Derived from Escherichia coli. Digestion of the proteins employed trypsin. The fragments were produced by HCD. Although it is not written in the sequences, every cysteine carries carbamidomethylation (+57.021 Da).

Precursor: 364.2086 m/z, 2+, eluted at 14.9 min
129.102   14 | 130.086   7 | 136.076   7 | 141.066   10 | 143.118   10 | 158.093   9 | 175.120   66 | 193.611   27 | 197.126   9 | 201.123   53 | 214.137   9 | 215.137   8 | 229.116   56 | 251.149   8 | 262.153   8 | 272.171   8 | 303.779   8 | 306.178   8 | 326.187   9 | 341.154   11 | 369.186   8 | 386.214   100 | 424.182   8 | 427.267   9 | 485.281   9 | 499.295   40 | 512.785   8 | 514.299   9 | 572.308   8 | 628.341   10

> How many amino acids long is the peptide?
Number of residues: 7.

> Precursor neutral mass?
Subtract 1.00728 from the m/z and multiply the result by 2: 726.403 Da.

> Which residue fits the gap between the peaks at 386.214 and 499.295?
The residue matching the gap of 113.081 is leucine or isoleucine (L/I), residue mass 113.084.

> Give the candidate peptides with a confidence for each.
VELPGGR, high, 95%

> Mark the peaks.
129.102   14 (?) | 130.086   7 (?) | 136.076   7 (?) | 141.066   10 (?) | 143.118   10 (?) | 158.093   9 (y1-17) | 175.120   66 (y1) | 193.611   27 (y4(2+)) | 197.126   9 (?) | 201.123   53 (a2) | 214.137   9 (?) | 215.137   8 (?) | 229.116   56 (b2) | 251.149   8 (?) | 262.153   8 (?) | 272.171   8 (?) | 303.779   8 (?) | 306.178   8 (?) | 326.187   9 (?) | 341.154   11 (?) | 369.186   8 (y4-17) | 386.214   100 (y4) | 424.182   8 (?) | 427.267   9 (?) | 485.281   9 (?) | 499.295   40 (y5) | 512.785   8 (?) | 514.299   9 (?) | 572.308   8 (?) | 628.341   10 (y6)

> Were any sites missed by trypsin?
No missed cleavages.